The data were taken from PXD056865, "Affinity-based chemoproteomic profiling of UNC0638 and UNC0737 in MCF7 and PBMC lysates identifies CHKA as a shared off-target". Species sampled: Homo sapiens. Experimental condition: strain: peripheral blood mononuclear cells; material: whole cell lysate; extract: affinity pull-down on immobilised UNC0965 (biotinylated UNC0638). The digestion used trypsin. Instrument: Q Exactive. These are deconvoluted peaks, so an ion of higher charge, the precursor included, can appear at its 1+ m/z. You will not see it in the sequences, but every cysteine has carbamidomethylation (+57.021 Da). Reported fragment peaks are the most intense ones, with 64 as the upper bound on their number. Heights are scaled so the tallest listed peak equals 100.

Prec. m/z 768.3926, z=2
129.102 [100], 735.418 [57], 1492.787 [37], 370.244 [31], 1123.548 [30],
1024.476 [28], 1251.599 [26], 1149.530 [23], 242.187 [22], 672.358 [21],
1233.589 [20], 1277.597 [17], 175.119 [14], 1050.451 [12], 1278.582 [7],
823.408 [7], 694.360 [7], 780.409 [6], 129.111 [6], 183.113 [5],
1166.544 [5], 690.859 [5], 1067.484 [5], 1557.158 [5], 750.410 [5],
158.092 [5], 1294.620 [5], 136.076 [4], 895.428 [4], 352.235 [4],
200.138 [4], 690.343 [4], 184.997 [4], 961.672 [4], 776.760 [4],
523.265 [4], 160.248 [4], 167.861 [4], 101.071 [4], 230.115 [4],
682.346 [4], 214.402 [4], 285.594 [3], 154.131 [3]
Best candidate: LKQVEDEK[Carbamyl]NSFR
Conf.: fairly high
Modifications: carbamylation on K8 | Elemental formula: C65H106N20O23 | Precursor error: -2.2 ppm | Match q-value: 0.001 | Precursor neutral mass: 1534.771 Da | Residues whose order the peaks leave open: L1-K2, E5-D6, N9-F11
Matched peaks:
  101.071 immonium Q
  158.092 y1-NH3
  175.119 y1
  242.187 b2
  352.235 b3-H2O
  370.244 b3
  523.265 y4
  694.360 y5
  823.408 y6
  1050.451 y8-NH3
  1067.484 y8
  1149.530 y9-NH3
  1166.544 y9
  1277.597 y10-NH3
  1294.620 y10